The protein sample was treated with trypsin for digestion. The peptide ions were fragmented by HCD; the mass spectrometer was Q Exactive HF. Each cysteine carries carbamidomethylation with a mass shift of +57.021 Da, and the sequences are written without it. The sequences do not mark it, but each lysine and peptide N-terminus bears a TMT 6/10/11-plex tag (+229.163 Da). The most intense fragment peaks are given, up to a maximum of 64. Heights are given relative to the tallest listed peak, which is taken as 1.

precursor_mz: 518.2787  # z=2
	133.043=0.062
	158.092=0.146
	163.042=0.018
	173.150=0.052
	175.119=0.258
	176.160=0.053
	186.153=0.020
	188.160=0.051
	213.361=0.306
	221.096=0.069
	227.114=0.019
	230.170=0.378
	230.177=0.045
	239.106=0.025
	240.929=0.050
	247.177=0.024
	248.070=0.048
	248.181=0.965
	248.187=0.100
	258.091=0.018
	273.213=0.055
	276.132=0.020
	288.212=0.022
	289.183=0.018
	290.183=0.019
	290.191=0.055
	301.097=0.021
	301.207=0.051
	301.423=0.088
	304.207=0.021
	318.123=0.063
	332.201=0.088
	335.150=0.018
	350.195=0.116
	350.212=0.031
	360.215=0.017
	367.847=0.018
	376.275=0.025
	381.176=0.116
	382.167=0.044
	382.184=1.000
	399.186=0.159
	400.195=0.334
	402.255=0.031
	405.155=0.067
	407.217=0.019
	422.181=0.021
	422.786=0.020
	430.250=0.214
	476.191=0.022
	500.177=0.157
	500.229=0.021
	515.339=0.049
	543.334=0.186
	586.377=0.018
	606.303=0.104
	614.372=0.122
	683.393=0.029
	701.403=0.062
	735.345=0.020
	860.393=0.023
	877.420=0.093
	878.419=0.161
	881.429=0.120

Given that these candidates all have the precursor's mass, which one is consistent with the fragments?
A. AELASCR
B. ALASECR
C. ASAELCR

Answer: A (AELASCR).

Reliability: 0.99
Annotation: 230.170 = intact tag | 175.119 = y1 | 430.250 = b2 | 543.334 = b3 | 158.092 = y1-NH3 | 614.372 = b4 | 606.303 = y5 | 405.155 = y3-NH3 | 318.123 = y2-NH3 | 133.043 = immonium C(cam) | 701.403 = b5 | 273.213 = a1 | 301.207 = b1 | 515.339 = a3 | 402.255 = a2 | 683.393 = b5-H2O | 476.191 = y4-NH3 | 422.181 = y3 | 735.345 = y6 | 586.377 = a4 | 335.150 = y2